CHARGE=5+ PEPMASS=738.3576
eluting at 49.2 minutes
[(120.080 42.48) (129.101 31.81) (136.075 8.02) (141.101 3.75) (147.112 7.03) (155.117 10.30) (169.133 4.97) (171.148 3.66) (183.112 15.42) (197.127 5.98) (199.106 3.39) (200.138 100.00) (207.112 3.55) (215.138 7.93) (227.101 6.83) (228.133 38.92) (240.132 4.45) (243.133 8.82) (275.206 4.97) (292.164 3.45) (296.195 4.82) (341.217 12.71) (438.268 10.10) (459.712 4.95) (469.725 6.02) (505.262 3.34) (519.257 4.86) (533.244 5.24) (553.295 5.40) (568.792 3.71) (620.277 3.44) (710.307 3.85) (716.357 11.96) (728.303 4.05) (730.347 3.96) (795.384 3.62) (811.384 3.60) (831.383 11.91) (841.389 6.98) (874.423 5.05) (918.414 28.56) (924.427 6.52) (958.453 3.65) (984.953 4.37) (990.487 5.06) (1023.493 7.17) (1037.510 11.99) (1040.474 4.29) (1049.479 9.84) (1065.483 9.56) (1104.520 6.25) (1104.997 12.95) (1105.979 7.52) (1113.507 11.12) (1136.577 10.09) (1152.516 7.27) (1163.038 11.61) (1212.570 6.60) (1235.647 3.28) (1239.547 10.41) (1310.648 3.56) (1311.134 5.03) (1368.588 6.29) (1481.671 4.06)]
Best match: NLLEDEKPEPVVVQEETKEIESSFSDYDYKK
ID confidence: 0.99
Modifications: none | Chemical formula: C163H251N37O60 | Theoretical neutral mass: 3686.7727 Da | Precursor error: -5.7 ppm | Share of listed intensity explained: 75% | Cleavages seen: 19 of 30 | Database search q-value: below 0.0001 | Precursor neutral mass: 3686.752 Da | Stretches of unproven order: N1-L2, E4-V11, E16-E19
Peaks accounted for: 120.080 is immonium F; 129.101 is y1-H2O; 136.075 is immonium Y; 147.112 is y1; 169.133 is int PV-CO; 197.127 is int PV; 199.106 is int PE-CO; 200.138 is a2; 215.138 is int LE-CO; 227.101 is int PE; 228.133 is b2; 243.133 is int LE; 275.206 is y2; 292.164 is int YK; 296.195 is int PVV; 341.217 is b3; 438.268 is y3; 459.712 is y7(2+); 533.244 is y8(2+); 553.295 is y4; 620.277 is y10(2+); 716.357 is y5; 831.383 is y6; 918.414 is y7; 984.953 is y16(2+); 1040.474 is y17-H2O(2+); 1049.479 is y17(2+); 1065.483 is y8; 1104.997 is y18-NH3(2+); 1113.507 is y18(2+); 1152.516 is y9; 1163.038 is y19(2+); 1212.570 is y20(2+); 1239.547 is y10; 1368.588 is y11; 1481.671 is y12

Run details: The enzyme used for digestion was trypsin. The mass spectrometer used was Orbitrap Exploris 480, with HCD as the fragmentation method.